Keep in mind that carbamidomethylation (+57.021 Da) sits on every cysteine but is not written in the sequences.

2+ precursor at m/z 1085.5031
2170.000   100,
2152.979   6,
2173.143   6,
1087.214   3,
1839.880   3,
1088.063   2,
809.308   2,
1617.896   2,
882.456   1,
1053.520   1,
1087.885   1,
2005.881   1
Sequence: NTDYNNSPFHVSQCFVLK, 0.60; else other, 0.40
Measured neutral mass: 2168.992 Da
Ions assigned: [(809.308, "b7"), (1839.880, "y15"), (2005.881, "b17-H2O"), (2170.000, "precursor")]

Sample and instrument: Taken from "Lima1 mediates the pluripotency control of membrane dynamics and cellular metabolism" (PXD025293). Biological source: Mus musculus. Conditions of this sample: treatment: proximity-dependent biotinylation of Lima1 interactors; extract: anti-biotin antibody enrichment of biotinylated peptides. Proteolytic enzyme: trypsin. Spectra were acquired on timsTOF Pro. Charge deconvolution was applied to those fragments whose charge was readable.